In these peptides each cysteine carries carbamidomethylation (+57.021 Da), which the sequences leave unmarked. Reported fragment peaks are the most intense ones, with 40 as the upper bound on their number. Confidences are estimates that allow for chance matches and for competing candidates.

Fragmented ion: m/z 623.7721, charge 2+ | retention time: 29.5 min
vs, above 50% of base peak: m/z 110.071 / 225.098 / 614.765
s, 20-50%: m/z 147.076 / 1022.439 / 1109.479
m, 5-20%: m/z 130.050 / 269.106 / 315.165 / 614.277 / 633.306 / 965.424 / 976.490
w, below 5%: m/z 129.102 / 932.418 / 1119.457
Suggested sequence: HSGPYNNAACR
Confidence: probable
Modifications: only the fixed ones
Formula: C50H75N19O17S
Monoisotopic mass: 1245.5309 Da
Share of listed intensity explained: 77%
Bonds covered: 3 of 10
Taxon: Pseudomonas putida
Peak labels: 110.07 immonium H, 225.10 b2, 614.77 precursor-H2O²⁺, 965.42 y8, 1022.44 y9, 1109.48 y10
Probably co-isolated: AHPAQQPDSPAQ (2+), giving 147.08 y1, 315.17 y3, 614.28 y6, 633.31 b6, 932.42 b9

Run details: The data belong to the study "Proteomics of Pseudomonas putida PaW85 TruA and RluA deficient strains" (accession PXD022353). Organism of origin: Pseudomonas putida KT2440. Recorded for this sample: strain: PaW85 (KT2440 isogenic); material: whole cells; genotype: rluA deletion; medium: M9 glucose + casamino acids; time: mid-log phase. The enzyme used for digestion was trypsin. Recorded on LTQ Orbitrap XL.